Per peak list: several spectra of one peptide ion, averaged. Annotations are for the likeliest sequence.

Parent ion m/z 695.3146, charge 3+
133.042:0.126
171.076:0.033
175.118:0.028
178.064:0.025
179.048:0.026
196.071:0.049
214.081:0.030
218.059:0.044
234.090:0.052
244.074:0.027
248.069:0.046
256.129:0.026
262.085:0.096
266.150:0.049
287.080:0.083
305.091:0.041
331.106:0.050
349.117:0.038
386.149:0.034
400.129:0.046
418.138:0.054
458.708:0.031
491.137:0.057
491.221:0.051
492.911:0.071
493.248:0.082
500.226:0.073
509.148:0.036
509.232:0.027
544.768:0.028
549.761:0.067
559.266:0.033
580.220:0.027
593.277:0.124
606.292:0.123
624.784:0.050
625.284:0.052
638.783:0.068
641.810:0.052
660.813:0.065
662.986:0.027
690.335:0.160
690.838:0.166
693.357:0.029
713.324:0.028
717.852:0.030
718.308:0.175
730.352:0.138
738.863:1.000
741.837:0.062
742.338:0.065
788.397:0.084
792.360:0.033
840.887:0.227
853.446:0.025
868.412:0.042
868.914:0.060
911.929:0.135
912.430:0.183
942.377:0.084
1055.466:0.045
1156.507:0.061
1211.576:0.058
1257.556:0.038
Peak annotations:
175.118  y1
853.446  y7
1211.576  y10
606.292  y10++
641.810  y11++
690.335  y12++
738.863  y13++
788.397  y14++
868.412  y15++
911.929  y16++
262.085  b2
349.117  b3
509.148  b4
730.352  y13-NH3++
244.074  b2-H2O
331.106  b3-H2O
491.137  b4-H2O
133.042  a1
234.090  a2
248.069  int SC(+57.02)
266.150  int PPA
690.838  y12++ isotope
868.914  y15++ isotope
912.430  y16++ isotope
Leading candidate: C(+57.02)TSC(+57.02)VPPAPC(+57.02)TPC(+57.02)APRPR - 99%
Formula: C84H138N28O26S4; Theoretical neutral mass: 2082.9220 Da; Intensity explained: 56%; From protein: Keratin, type I cuticular Ha1 (KRT31, Q15323)

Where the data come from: Species sampled: Homo sapiens. Fragmentation method: HCD.